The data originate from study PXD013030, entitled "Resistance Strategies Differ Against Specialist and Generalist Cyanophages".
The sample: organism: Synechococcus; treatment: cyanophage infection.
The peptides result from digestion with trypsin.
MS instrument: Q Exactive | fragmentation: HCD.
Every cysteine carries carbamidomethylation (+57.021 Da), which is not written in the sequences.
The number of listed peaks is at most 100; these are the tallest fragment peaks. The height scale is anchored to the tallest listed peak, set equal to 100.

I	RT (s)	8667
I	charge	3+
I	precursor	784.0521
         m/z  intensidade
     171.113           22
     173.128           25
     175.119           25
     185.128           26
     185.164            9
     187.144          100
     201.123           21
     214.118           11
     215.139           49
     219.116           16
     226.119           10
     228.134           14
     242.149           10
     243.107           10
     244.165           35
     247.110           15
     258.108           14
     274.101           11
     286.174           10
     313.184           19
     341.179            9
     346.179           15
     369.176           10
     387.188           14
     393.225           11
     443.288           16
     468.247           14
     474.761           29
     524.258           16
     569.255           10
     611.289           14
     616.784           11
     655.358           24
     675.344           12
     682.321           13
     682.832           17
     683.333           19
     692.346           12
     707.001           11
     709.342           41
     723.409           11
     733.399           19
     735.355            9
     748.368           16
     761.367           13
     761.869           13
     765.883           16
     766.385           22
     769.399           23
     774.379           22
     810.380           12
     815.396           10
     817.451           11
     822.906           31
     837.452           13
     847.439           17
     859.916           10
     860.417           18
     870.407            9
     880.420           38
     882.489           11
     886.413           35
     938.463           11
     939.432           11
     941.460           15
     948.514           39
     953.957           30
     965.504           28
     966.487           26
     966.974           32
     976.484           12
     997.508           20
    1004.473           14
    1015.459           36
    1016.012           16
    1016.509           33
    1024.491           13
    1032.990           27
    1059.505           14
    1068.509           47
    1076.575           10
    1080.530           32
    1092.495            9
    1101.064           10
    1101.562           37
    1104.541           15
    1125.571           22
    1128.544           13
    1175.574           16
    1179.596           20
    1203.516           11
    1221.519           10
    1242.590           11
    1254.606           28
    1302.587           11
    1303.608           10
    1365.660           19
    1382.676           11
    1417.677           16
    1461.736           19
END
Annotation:
175.119  y1
187.144  a2
215.139  b2
242.149  LAG internal
286.174  b3
341.179  PKD internal
393.225  y3
709.342  y12^2+
733.399  y6
765.883  y13^2+
766.385  y13^2+ isotope
822.906  y14^2+
847.439  y7
880.420  y15^2+
953.957  y16^2+
976.484  y8
1004.473  y17^2+
1032.990  y18^2+
1059.505  y19-H2O^2+
1068.509  y19^2+
1104.541  y9
1175.574  b11
1417.677  y12
Call: TLAGTFDNINQAQENPKDFAR
Assignment confidence: secure, 99%
Elemental formula: C101H156N30O35
Theoretical neutral mass: 2349.1349 Da
Matched intensity: 31%
Bond coverage: 15 of 20
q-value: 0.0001